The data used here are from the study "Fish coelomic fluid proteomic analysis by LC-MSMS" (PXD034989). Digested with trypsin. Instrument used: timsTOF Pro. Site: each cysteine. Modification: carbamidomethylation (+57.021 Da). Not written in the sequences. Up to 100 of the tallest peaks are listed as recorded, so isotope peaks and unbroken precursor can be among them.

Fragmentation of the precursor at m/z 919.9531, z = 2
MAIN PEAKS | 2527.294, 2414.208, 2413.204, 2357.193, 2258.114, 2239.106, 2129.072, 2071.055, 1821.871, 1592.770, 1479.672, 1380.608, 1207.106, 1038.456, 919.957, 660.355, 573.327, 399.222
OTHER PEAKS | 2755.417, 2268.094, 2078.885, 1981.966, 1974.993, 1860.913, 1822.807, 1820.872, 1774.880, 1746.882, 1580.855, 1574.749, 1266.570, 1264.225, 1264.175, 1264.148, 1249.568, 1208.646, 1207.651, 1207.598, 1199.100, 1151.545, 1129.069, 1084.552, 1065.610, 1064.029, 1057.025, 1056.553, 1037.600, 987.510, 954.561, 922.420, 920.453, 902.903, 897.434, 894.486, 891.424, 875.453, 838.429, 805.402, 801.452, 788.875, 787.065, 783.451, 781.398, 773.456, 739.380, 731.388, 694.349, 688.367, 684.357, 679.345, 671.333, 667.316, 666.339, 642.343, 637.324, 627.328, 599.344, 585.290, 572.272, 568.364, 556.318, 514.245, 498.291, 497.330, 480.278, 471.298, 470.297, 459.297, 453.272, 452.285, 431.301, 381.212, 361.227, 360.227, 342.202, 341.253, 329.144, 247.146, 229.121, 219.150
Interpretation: VFLVNDIM[Oxidation]CASPESLK
Probability correct: 99%
Share of listed intensity explained: 29%
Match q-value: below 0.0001
Protein match: LRRCT domain-containing protein (A0A673YVB2)
Order not fixed by the main ion series: V1-F2, N5-D6, P12-K16
Fragment assignments: a2 = 219.150, b2 = 247.146, internal VND = 329.144, b3 = 360.227, b3 13C = 361.227, a4 = 431.301, b4 = 459.297, b5-17 = 556.318, y5 = 573.327, y6-18 = 642.343, y6 = 660.355, b6-17 = 671.333, b6 = 688.367, y7 = 731.388, a7 = 773.456, b7-18 = 783.451, b7 = 801.452, y8 = 891.424, precursor(2+) = 919.957, precursor(2+) 13C = 920.453, y9 = 1038.456, y10 = 1151.545, b11-17 = 1249.568, b11 = 1266.570, y12 = 1380.608, y13 = 1479.672, y14-18 = 1574.749, y14 = 1592.770
Looks chimeric with: EVLGVEGPIDAAFVCQDHHIAHVIK [z=3] - b2 = 229.121, b3 = 342.202, b4 = 399.222, b5 = 498.291, b7 = 684.357, y8 = 954.561, y16 = 1860.913, y18 = 2071.055, y22 = 2413.204